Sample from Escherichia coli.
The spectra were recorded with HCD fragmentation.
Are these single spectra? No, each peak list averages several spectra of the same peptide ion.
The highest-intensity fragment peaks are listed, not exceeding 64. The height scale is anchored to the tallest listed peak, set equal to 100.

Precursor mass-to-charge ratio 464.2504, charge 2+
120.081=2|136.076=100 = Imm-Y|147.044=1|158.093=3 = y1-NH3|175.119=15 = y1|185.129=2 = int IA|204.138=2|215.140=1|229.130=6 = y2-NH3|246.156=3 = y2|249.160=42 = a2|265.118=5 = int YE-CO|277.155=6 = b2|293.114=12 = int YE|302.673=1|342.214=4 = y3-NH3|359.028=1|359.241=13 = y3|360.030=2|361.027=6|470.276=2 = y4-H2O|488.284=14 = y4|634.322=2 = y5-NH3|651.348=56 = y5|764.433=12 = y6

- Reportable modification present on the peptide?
  Modifications to report: none.

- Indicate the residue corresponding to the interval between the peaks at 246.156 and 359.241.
  gap=113.085; residue=leucine or isoleucine (L/I); residue mass=113.084

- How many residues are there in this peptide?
  Peptide length = 7 residues.

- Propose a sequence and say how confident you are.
  * YIYEIAR 99%

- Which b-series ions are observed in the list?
  b2.

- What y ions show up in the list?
  y1, y2, y3, y4, y5 and y6.

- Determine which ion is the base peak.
  m/z 136.076 is due to Imm-Y, that is, the immonium ion of tyrosine.